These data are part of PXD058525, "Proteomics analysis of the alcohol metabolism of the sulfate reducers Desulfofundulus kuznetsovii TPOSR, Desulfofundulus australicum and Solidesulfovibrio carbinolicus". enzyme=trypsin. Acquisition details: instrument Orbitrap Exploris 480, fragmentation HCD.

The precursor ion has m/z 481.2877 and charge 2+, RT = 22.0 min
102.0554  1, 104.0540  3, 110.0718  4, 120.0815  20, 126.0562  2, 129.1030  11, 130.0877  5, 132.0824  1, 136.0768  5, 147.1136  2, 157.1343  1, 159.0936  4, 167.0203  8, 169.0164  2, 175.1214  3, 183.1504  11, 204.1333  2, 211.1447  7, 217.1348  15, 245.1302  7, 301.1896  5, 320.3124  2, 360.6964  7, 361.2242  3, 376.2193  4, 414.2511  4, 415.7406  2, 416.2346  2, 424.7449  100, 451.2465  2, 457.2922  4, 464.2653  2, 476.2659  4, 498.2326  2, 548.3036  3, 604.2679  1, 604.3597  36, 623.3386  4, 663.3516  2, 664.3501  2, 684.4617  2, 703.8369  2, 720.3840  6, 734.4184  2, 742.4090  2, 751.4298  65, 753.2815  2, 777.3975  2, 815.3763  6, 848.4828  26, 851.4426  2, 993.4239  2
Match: LPFFRPGK [almost certain]
Formula: C48H72N12O9; Calculated mass: 960.5545 Da; Precursor mass error: +6.6 ppm; Intensity explained: 77%; Bonds covered: 7 of 7; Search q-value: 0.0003; From protein: Integration host factor subunit beta (C3Y92_12065, A0A4P6HLN4); Position in protein: 76-83; Observed mass: 960.561 Da
Peak assignments:
102.0554  1 <?>, 104.0540  3 <?>, 110.0718  4 <?>, 120.0815  20 <F immonium>, 126.0562  2 <?>, 129.1030  11 <y1-H2O>, 130.0877  5 <y1-NH3>, 132.0824  1 <?>, 136.0768  5 <?>, 147.1136  2 <y1>, 157.1343  1 <?>, 159.0936  4 <?>, 167.0203  8 <?>, 169.0164  2 <?>, 175.1214  3 <?>, 183.1504  11 <a2>, 204.1333  2 <y2>, 211.1447  7 <b2>, 217.1348  15 <int(PF-CO)>, 245.1302  7 <int(PF)>, 301.1896  5 <y3>, 320.3124  2 <?>, 360.6964  7 <?>, 361.2242  3 <?>, 376.2193  4 <y6(2+)>, 414.2511  4 <?>, 415.7406  2 <?>, 416.2346  2 <y7-NH3(2+)>, 424.7449  100 <y7(2+)>, 451.2465  2 <int(FFR)>, 457.2922  4 <y4>, 464.2653  2 <?>, 476.2659  4 <?>, 498.2326  2 <?>, 548.3036  3 <int(PFFR)>, 604.2679  1 <?>, 604.3597  36 <y5>, 623.3386  4 <?>, 663.3516  2 <?>, 664.3501  2 <?>, 684.4617  2 <?>, 703.8369  2 <?>, 720.3840  6 <?>, 734.4184  2 <?>, 742.4090  2 <?>, 751.4298  65 <y6>, 753.2815  2 <?>, 777.3975  2 <?>, 815.3763  6 <?>, 848.4828  26 <y7>, 851.4426  2 <?>, 993.4239  2 <?>